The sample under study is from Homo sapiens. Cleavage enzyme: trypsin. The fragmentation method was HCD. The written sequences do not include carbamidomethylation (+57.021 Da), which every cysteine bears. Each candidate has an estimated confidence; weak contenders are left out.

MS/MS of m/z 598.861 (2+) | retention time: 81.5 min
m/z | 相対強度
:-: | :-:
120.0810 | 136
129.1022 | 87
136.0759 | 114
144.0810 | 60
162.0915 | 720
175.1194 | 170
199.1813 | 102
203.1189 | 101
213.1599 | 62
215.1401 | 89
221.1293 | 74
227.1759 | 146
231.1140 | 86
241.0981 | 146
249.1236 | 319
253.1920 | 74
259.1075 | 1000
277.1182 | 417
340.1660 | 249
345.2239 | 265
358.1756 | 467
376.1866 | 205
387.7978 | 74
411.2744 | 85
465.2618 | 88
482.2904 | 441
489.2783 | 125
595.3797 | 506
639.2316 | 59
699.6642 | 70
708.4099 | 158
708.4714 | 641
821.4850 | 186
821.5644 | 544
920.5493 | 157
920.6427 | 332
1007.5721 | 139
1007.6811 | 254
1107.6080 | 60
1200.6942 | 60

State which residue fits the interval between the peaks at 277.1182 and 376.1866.
The spacing comes out at 99.0684. That corresponds to valine (V), residue mass 99.0684.

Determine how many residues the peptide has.
A total of 10 residues.

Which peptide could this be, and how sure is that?
[+42.0106]-FSVLLLHGIR - almost certain

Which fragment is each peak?
b2-H2O 259.1075; a1 162.0915; b3-H2O 358.1756; y4 482.2904; b2 277.1182; a2 249.1236; y3 345.2239; b3 376.1866; y1 175.1194; internal-LL 227.1759; immonium F 120.0810; b4 489.2783; internal-LL-CO 199.1813; y4-NH3 465.2618; y7^2 411.2744; internal-VL 213.1599

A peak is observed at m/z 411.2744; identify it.
Ion y7^2 is the peak at m/z 411.2744: the last 7 residues (LLLHGIR), charge 2+.

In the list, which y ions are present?
y1, y3, y4 and y7.

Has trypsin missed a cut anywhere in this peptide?
No, none.